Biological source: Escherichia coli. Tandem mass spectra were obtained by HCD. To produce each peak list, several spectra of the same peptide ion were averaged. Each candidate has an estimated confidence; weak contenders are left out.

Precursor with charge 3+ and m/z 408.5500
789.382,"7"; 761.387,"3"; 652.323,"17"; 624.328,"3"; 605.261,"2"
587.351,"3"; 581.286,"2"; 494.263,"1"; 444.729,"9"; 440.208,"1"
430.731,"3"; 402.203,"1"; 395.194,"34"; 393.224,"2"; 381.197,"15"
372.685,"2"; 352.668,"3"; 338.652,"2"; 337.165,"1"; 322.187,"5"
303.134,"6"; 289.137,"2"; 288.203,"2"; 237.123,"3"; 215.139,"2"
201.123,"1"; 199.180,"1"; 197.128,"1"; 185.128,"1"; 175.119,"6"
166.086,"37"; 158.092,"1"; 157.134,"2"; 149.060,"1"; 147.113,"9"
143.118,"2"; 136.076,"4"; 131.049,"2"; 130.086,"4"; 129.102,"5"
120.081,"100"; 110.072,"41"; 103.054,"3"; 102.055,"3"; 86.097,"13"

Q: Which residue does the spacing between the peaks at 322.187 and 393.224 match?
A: That is a gap of 71.037, so it matches alanine (A) (residue mass 71.037).

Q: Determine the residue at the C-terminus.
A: Phenylalanine, i.e. F.

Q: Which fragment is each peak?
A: {"y1 +F": 166.086, "y2 +A": 237.123, "b2 +LA": 185.128, "b3 +H": 322.187, "b4 +A": 393.224, "b6 +MG": 581.286, "b7 +A": 652.323, "b8 +H": 789.382, "b8^2": 395.194, "b9^2 +V": 444.729, "b10^2 +V": 494.263, "a2": 157.134, "a7": 624.328, "a8": 761.387, "imm. L/I": 86.097, "imm. H": 110.072, "imm. F": 120.081}

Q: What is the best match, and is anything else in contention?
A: LAHAMGAHVVAF
Match confidence: confident

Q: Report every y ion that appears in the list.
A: y1 and y2.

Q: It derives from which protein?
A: Aldehyde reductase YahK (yahK, P75691), residues 193 to 204.

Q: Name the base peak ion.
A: m/z 120.081 is identified as imm. F, representing the immonium ion of phenylalanine.